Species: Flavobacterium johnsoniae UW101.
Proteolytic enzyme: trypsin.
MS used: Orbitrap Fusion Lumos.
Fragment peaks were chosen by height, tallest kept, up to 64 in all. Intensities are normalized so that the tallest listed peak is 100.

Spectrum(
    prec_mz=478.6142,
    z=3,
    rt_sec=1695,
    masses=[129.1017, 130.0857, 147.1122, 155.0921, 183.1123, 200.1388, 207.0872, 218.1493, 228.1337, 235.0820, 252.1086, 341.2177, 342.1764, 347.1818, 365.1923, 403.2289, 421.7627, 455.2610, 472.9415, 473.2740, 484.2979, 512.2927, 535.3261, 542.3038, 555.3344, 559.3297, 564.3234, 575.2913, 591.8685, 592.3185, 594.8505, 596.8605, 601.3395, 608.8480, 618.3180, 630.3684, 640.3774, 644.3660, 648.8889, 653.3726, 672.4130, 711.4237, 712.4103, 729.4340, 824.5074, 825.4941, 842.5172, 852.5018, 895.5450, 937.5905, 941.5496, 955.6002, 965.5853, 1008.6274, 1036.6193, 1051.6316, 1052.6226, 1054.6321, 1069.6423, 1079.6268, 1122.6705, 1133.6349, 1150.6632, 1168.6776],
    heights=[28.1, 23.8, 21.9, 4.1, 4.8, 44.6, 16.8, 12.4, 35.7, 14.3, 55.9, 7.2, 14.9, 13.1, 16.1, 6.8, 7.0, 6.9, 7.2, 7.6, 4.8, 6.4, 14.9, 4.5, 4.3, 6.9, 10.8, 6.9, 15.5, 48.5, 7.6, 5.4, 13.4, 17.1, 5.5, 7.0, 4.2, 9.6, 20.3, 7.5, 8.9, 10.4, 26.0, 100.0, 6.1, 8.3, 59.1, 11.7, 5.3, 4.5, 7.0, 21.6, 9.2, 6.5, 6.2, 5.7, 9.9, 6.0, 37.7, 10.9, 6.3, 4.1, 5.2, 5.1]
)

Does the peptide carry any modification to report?
No modification to report.

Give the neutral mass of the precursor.
(m/z − 1.00728) × 3 = 1432.821 Da.

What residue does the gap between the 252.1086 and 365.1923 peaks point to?
The residue mass of leucine or isoleucine (L/I) is 113.0841, which matches the gap of 113.0837.

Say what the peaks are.
y1 +K 147.1122
y2 +A 218.1493
y4 +GQ 403.2289
y5 +R 559.3297
y6 +L 672.4130
y7 +G 729.4340
y8 +L 842.5172
y8++ 421.7627
y9 +L 955.6002
y10 +N 1069.6423
y10++ 535.3261
y11++ +I 591.8685
y12++ +N 648.8889
b2 +HN 252.1086
b3 +I 365.1923
b5 +NL 592.3185
b11++ 608.8480
b12++ +A 644.3660
y1-H2O 129.1017
y1-NH3 130.0857
y2-H2O 200.1388
y5-NH3 542.3038
y7-NH3 712.4103
y8-NH3 825.4941
y10-NH3 1052.6226
y12-NH3++ 640.3774
b2-NH3 235.0820
b3-H2O 347.1818
b5-NH3 575.2913
a5 564.3234
precursor-NH3+++ 472.9415
NI internal 228.1337
INL internal 341.2177
NIN internal 342.1764
NINL internal 455.2610
precursor-NH3+++ isotope 473.2740

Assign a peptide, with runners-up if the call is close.
#1 HNINLLGLRGQAK, probability 0.99

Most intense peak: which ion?
m/z 729.4340: y7, the last 7 residues (GLRGQAK), charge 1+.

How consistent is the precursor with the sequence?
The deviation from the calculated m/z of 478.6160 is -3.8 ppm.

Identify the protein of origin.
Mg-chelatase subunit ChlI-like protein (Fjoh_4336, A5FBS5), residues 63 to 75.

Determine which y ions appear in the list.
y1, y2, y4, y5, y6, y7, y8, y9, y10, y11 and y12.